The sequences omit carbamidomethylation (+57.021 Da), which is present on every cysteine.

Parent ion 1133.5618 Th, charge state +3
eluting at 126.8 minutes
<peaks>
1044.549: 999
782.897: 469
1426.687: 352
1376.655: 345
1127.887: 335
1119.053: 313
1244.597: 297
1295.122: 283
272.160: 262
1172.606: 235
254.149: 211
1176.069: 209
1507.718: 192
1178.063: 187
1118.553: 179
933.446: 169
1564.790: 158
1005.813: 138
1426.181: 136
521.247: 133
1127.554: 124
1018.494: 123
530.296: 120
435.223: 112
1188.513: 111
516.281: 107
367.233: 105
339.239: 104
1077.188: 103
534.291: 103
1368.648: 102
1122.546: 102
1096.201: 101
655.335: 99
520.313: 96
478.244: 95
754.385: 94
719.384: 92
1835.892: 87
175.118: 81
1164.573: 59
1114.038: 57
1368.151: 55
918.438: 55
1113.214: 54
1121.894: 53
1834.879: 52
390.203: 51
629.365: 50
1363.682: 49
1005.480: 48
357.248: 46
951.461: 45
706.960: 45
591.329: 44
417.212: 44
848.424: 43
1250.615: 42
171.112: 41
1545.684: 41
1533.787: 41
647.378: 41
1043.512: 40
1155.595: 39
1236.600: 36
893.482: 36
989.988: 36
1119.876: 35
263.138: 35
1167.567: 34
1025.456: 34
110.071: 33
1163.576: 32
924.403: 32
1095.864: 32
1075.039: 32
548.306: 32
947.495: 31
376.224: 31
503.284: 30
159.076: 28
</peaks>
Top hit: IGTIYVYTHDSIGLGEDGPTHQPVEQLATMR - high
Mass error: +0.7 ppm | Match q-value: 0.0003 | Observed mass: 3397.664 Da | Residues whose order the peaks leave open: G15-D17, P19-T20, A28-M30
Peaks accounted for:
175.118  y1
478.244  y4
591.329  y5
719.384  y6
848.424  y7
947.495  y8
1044.549  y9
1172.606  y10
655.335  y11++
754.385  y13++
1564.790  y14
782.897  y14++
933.446  y17++
989.988  y18++
1018.494  y19++
1075.039  y20++
1118.553  y21++
1176.069  y22++
1244.597  y23++
1295.122  y24++
1376.655  y25++
1426.181  y26++
1507.718  y27++
1095.864  y30+++
171.112  b2
272.160  b3
548.306  b5
647.378  b6
1163.576  b10
1250.615  b11
1363.682  b12
1533.787  b14
1834.879  b17
1114.038  b21++
1178.063  b22++
1155.595  y10-NH3
1167.567  y22-NH3++
1368.151  y25-NH3++
254.149  b3-H2O
367.233  b4-H2O
530.296  b5-H2O
629.365  b6-H2O
893.482  b8-H2O
520.313  a5
1127.554  precursor-H2O+++
1127.887  precursor-NH3+++
159.076  int GT
263.138  int YV
376.224  int IYV
435.223  int GTIY
110.071  H immonium
1096.201  y30+++ isotope
1119.053  y21++ isotope
1368.648  y25-NH3++ isotope
1426.687  y26++ isotope
1835.892  b17 isotope

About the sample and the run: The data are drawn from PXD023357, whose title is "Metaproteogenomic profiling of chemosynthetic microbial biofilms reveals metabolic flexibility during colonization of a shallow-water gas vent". Metaproteogenomic study of filamentous chemosynthetic microbial biofilms at a shallow-water CO2/H2S gas vent, comparing a young biofilm (grown 4 days on glass slides) with an established filament community on rocks. One sample of each stage was analysed by label-free metaproteomics, with metagenomes used for protein identification. Experimental condition: organism: microbial mat metagenome (Epsilon- and Gammaproteobacteria); material: filamentous microbial biofilm; setting: shallow-water marine gas vent, about 3 m depth; extract: total protein, Laemmli buffer and urea, in-gel trypsin digest; method: label-free nanoLC-MS/MS, C18, Q Exactive HF, data-dependent acquisition. For digestion, trypsin was used.